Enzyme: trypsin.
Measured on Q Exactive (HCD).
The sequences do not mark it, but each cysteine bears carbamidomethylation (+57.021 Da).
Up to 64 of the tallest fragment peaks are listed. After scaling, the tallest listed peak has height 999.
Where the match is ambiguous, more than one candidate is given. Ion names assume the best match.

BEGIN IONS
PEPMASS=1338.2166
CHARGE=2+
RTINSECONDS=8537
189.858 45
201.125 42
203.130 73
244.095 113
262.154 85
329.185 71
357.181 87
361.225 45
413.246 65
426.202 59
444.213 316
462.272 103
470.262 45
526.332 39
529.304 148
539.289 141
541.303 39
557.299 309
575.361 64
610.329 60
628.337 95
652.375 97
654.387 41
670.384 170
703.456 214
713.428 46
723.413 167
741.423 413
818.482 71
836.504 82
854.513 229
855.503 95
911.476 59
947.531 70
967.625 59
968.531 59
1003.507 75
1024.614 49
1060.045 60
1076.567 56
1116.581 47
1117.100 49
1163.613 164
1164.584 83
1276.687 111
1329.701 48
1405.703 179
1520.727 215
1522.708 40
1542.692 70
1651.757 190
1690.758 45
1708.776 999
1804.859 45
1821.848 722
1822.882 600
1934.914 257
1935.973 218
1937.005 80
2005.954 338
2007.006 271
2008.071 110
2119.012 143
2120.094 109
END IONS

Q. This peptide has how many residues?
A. Its length is 24 residues.

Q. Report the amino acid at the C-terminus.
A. It is arginine (R).

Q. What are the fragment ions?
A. 262.154 y2; 361.225 y3; 462.272 y4; 575.361 y5; 703.456 y6; 818.482 y7; 947.531 y8; 1076.567 y9; 1163.613 y10; 1276.687 y11; 1405.703 y12; 1003.507 y18^2; 1060.045 y19^2; 201.125 b2; 329.185 b3; 444.213 b4; 557.299 b5; 670.384 b6; 741.423 b7; 854.513 b8; 1024.614 b10; 1804.859 y16-17; 426.202 b4-18; 539.289 b5-18; 652.375 b6-18; 723.413 b7-18; 836.504 b8-18; 529.304 a5; 713.428 a7; 1329.701 precursor-17^2; 244.095 int. QD; 357.181 int. LQD; 413.246 int. DIIA; 470.262 int. LQDI

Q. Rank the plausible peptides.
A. SLQDIIAILGMDELSEEDKLTVSR (confident)

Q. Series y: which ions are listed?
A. y2, y3, y4, y5, y6, y7, y8, y9, y10, y11, y12, y18 and y19.